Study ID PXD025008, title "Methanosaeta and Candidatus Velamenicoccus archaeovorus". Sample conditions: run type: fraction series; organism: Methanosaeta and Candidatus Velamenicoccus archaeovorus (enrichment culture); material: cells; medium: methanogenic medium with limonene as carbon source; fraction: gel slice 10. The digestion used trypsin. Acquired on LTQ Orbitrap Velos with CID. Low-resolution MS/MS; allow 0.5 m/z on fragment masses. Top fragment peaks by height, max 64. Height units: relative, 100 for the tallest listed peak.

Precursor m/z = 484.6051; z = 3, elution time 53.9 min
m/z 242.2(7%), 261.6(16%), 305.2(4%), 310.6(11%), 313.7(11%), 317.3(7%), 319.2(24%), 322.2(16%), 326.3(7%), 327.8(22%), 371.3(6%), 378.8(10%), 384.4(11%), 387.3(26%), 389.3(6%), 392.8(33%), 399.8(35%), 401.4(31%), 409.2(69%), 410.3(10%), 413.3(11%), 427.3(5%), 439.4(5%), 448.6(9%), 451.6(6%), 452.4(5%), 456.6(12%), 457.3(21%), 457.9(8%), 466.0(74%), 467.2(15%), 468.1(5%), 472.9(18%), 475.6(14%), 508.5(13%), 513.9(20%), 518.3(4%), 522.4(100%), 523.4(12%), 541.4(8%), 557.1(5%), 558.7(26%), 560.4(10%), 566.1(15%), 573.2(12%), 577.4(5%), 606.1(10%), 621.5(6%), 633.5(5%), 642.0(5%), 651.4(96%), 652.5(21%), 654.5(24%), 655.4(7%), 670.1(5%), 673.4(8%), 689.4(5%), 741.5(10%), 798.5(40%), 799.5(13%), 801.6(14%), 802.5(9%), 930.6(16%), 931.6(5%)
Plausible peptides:
* LKGQNLFEISFR, probability 99%
Error: +0.2 ppm; Explained intensity: 62%; Backbone bonds with an ion: 10 of 11; Measured neutral mass: 1450.793 Da
Annotation:
m/z 242.2(7%) [b2], 261.6(16%) [n/a], 305.2(4%) [y2-NH3], 310.6(11%) [n/a], 313.7(11%) [n/a], 317.3(7%) [n/a], 319.2(24%) [n/a], 322.2(16%) [y2], 326.3(7%) [y5^2+], 327.8(22%) [b6^2+], 371.3(6%) [n/a], 378.8(10%) [n/a], 384.4(11%) [n/a], 387.3(26%) [n/a], 389.3(6%) [n/a], 392.8(33%) [n/a], 399.8(35%) [y6^2+], 401.4(31%) [b7^2+], 409.2(69%) [y3], 410.3(10%) [n/a], 413.3(11%) [n/a], 427.3(5%) [b4], 439.4(5%) [n/a], 448.6(9%) [n/a], 451.6(6%) [n/a], 452.4(5%) [n/a], 456.6(12%) [y7^2+], 457.3(21%) [n/a], 457.9(8%) [n/a], 466.0(74%) [b8^2+], 467.2(15%) [n/a], 468.1(5%) [n/a], 472.9(18%) [n/a], 475.6(14%) [n/a], 508.5(13%) [n/a], 513.9(20%) [n/a], 518.3(4%) [n/a], 522.4(100%) [y4], 523.4(12%) [n/a], 541.4(8%) [b5], 557.1(5%) [n/a], 558.7(26%) [n/a], 560.4(10%) [n/a], 566.1(15%) [b10^2+], 573.2(12%) [n/a], 577.4(5%) [y9^2+], 606.1(10%) [y10^2+], 621.5(6%) [n/a], 633.5(5%) [y5-H2O], 642.0(5%) [n/a], 651.4(96%) [y5], 652.5(21%) [y5 13C], 654.5(24%) [b6], 655.4(7%) [b6 13C], 670.1(5%) [y11^2+], 673.4(8%) [n/a], 689.4(5%) [n/a], 741.5(10%) [n/a], 798.5(40%) [y6], 799.5(13%) [y6 13C], 801.6(14%) [b7], 802.5(9%) [b7 13C], 930.6(16%) [b8], 931.6(5%) [b8 13C]